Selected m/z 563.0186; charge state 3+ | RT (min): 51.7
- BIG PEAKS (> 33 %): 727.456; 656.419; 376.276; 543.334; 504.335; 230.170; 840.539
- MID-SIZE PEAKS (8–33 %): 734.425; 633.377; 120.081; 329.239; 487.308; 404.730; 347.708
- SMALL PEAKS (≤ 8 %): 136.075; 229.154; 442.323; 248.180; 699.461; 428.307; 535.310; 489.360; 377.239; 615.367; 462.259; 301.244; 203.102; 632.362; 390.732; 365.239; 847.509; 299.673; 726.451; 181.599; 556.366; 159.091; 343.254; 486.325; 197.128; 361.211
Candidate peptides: {"[TMT6plex]-VVDLALLTEQK[TMT6plex]": "99%"}
Elemental formula: C71[13C]8H137N15[15N]2O22
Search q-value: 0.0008
Observed mass: 1686.034 Da
Identified fragments: y1 = 376.276, y2 = 504.335, y3 = 633.377, y4 = 734.425, y5 = 847.509, b1 = 329.239, b2 = 428.307, b3 = 543.334, b4 = 656.419, b5 = 727.456, b6 = 840.539, y2-H2O = 486.325, y2-NH3 = 487.308, y3-H2O = 615.367, a1 = 301.244, a5 = 699.461, cleaved tag = 230.170

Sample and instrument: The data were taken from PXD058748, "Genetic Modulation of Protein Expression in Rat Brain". The sample material stems from Rattus norvegicus. Experimental condition: material: whole brain. The peptides come from proteins digested with trypsin. The mass spectrometer used was Orbitrap Fusion, with HCD as the fragmentation method.